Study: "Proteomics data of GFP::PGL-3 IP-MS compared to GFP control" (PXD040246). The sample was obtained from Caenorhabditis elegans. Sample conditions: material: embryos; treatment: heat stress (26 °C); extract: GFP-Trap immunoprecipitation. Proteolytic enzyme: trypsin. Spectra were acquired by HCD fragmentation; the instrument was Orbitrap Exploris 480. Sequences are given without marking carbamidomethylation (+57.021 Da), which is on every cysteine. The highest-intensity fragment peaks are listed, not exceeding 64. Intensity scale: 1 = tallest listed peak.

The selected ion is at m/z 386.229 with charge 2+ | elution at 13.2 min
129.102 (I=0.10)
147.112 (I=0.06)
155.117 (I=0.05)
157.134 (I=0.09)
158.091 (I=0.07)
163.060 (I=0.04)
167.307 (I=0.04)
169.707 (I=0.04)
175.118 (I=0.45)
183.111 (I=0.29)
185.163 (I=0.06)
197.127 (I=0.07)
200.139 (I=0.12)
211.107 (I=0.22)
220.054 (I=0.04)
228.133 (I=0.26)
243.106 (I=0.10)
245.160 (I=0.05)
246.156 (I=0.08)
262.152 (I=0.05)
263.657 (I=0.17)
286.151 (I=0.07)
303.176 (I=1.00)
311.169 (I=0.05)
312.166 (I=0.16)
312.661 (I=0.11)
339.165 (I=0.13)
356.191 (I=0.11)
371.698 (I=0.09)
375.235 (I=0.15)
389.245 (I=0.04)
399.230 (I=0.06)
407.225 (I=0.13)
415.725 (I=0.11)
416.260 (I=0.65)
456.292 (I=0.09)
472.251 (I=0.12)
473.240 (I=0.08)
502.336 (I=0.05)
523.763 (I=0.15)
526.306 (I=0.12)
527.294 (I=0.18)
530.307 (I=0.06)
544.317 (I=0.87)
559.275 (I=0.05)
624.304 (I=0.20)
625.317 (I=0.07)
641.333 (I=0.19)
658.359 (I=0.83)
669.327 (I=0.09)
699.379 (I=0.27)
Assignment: LNQLGAR
Match confidence: very strong
Mods: none | Molecular formula: C32H58N12O10 | Theoretical neutral mass: 770.4399 Da | Matched intensity: 62% | Measured neutral mass: 770.443 Da | Order not fixed by the main ion series: none
Peak labels:
- 175.118: y1
- 246.156: y2
- 303.176: y3
- 416.260: y4
- 544.317: y5
- 658.359: y6
- 228.133: b2
- 356.191: b3
- 158.091: y1-NH3
- 286.151: y3-NH3
- 399.230: y4-NH3
- 527.294: y5-NH3
- 641.333: y6-NH3
- 211.107: b2-NH3
- 339.165: b3-NH3
- 200.139: a2
- 243.106: int. NQ